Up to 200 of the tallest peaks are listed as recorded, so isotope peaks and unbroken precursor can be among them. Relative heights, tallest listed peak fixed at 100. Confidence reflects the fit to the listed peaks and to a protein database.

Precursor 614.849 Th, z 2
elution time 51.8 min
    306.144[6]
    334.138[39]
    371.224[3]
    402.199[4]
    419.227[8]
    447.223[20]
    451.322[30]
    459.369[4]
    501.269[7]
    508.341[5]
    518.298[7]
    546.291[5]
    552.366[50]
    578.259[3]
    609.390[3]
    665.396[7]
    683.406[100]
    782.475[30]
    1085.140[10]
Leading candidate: FGELVMTK(tmtpro)
Estimated probability: 99%
Mods: a TMTpro tag on K8 | Molecular formula: C50[13C]7H94N10[15N]2O15S | Explained intensity: 89% | Precursor neutral mass: 1227.683 Da | Order not fixed by the main ion series: F1-E3
Identified fragments: 306.144 (a3); 334.138 (b3); 419.227 (a4); 447.223 (b4); 451.322 (y1); 518.298 (a5); 546.291 (b5); 552.366 (y2); 665.396 (y3-H2O); 683.406 (y3); 782.475 (y4)

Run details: Sampled organism(s): Homo sapiens. The sample: run type: fraction series; extract: whole proteome (no phospho-enrichment); tmt channels: vehicle (DMSO) or ALK inhibitor (AL1), monoculture or coculture with fibroblasts, 4 replicates each; fraction: 15. Digested with trypsin. Spectra were acquired on Q Exactive.